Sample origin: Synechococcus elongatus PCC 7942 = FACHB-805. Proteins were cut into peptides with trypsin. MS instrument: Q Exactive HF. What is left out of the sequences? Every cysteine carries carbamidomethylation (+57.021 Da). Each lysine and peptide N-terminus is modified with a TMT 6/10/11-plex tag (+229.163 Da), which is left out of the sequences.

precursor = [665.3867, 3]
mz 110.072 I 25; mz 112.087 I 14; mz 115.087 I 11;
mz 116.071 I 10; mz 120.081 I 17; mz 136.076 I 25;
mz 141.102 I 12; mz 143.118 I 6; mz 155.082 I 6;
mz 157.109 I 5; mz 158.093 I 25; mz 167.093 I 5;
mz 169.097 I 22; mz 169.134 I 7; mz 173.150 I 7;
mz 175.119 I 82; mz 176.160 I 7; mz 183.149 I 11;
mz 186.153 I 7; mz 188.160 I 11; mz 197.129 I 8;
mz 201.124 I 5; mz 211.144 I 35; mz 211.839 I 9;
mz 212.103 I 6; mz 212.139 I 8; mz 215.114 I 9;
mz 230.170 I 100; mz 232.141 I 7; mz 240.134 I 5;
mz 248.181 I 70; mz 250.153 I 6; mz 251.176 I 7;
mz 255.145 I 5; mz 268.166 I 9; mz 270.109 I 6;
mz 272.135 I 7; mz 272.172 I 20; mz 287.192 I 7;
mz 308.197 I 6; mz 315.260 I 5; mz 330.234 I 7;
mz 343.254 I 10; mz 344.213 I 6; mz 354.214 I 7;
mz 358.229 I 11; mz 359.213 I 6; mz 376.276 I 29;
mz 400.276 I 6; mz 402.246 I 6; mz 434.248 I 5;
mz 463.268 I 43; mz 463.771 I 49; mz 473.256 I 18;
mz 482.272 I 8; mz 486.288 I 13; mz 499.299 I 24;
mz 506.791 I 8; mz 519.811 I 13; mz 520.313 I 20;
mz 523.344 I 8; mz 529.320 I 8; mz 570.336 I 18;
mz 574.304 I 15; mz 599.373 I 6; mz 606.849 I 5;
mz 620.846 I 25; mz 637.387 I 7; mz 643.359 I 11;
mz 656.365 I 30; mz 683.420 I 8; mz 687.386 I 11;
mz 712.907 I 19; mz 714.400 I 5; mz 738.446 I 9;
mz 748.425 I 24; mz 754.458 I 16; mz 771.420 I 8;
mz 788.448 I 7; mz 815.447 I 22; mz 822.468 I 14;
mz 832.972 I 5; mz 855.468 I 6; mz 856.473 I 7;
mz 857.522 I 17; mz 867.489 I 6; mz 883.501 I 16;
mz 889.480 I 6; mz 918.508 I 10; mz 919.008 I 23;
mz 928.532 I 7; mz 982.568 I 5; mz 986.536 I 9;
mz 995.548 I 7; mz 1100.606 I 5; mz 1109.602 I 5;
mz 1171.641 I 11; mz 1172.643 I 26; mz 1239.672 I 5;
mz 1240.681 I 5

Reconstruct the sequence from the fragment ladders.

The precursor appears at m/z 665.3867 with charge 3+; its neutral mass is 1993.138 Da.

We read the y series from the C-terminus, starting from water plus a proton (19.018):
y1 175.119: +156.101 = R
y2 232.141: +57.022 = G
y4 402.246: +170.105 = a gap that may be A + V, or G + L/I (this step gives no order)
y5 499.299: +97.053 = P
y6 570.336: +71.037 = A
y7 683.420: +113.084 = L/I
y8 754.458: +71.038 = A
y9 883.501: +129.043 = E
y10 982.568: +99.067 = V
y12 1239.672: +257.104 = a gap that may be A + W, or E + Q (this step gives no order)
Remainder from the last y ion to MH+: 754.47 = residues left unassigned

The b-ion series, read from the N-terminus, with a start of 1.007 (one proton):
b1 358.229: +357.222 = Q with the terminal +229.16
b2 486.288: +128.059 = Q
b3 599.373: +113.085 = L/I
b ion 1240.681: +641.308 = residues left unassigned

Across the two ladders, b 599.373 to the complement of y 1239.672: 156.11 = R

Together the steps give QQLR<257.104>VEALAP<170.105>GR, with each open stretch written as its mass. L stands for leucine or isoleucine, which have the same mass.

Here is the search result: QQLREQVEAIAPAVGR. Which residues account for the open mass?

- EQ: calculated 257.101, observed 257.104
- AV: calculated 170.106, observed 170.105
The whole peptide comes to 1993.127 Da, against 1993.138 measured.

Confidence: probable, 90%
Marked peaks: 112.087 = imm. R-17, 157.109 = y1-18, 158.093 = y1-17, 175.119 = y1, 215.114 = y2-17, 230.170 = whole tag, 232.141 = y2, 240.134 = internal APA, 250.153 = y5^2, 268.166 = internal PAV, 330.234 = a1, 358.229 = b1, 402.246 = y4, 434.248 = b5-17^2, 482.272 = y5-17, 486.288 = b2, 499.299 = y5, 506.791 = b6^2, 570.336 = y6, 599.373 = b3, 620.846 = b8^2, 656.365 = b9^2, 683.420 = y7, 712.907 = b10^2, 738.446 = b4-17, 748.425 = b11^2, 754.458 = y8, 867.489 = b5-17, 883.501 = y9, 982.568 = y10, 995.548 = b6-17, 1239.672 = y12, 1240.681 = b8